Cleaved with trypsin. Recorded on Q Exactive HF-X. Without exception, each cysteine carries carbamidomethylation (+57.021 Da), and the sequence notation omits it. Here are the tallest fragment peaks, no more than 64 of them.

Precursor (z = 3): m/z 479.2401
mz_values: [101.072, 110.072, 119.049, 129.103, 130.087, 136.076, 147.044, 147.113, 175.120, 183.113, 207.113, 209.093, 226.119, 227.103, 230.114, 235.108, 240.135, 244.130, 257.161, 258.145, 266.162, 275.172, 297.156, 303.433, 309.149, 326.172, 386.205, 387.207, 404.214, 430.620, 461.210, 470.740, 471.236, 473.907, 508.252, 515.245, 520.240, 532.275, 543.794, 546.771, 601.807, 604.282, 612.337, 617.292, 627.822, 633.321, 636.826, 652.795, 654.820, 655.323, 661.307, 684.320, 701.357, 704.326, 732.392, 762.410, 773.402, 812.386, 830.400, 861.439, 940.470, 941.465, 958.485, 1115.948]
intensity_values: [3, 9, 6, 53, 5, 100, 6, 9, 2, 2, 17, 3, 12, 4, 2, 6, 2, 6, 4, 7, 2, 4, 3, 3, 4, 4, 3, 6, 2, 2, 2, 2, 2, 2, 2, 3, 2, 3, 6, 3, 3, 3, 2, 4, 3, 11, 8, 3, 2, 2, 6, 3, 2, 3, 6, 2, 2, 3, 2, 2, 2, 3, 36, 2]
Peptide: YADKPEVTQEQK 99%
Monoisotopic mass: 1434.6991 Da
Mass error: -0.4 ppm
Explained intensity: 75%
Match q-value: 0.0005
Observed mass: 1434.698 Da
Order not shown by the fragments: none
Fragment assignments: 101.07 (immonium Q); 129.10 (y1-H2O); 130.09 (y1-NH3); 136.08 (immonium Y); 147.11 (y1); 207.11 (a2); 209.09 (internal PE-H2O); 227.10 (internal PE); 230.11 (internal TQ); 235.11 (b2); 244.13 (internal DK); 257.16 (y2-H2O); 258.15 (y2-NH3); 275.17 (y2); 326.17 (internal PEV); 386.21 (y3-H2O); 404.21 (y3); 470.74 (y8-H2O^2); 471.24 (y8-NH3^2); 515.25 (y4-NH3); 532.28 (y4); 543.79 (y9^2); 627.82 (y11-H2O^2); 633.32 (y5); 636.83 (y11^2); 684.32 (internal PEVTQE); 704.33 (b6); 732.39 (y6); 861.44 (y7); 940.47 (y8-H2O); 941.47 (y8-NH3); 958.49 (y8)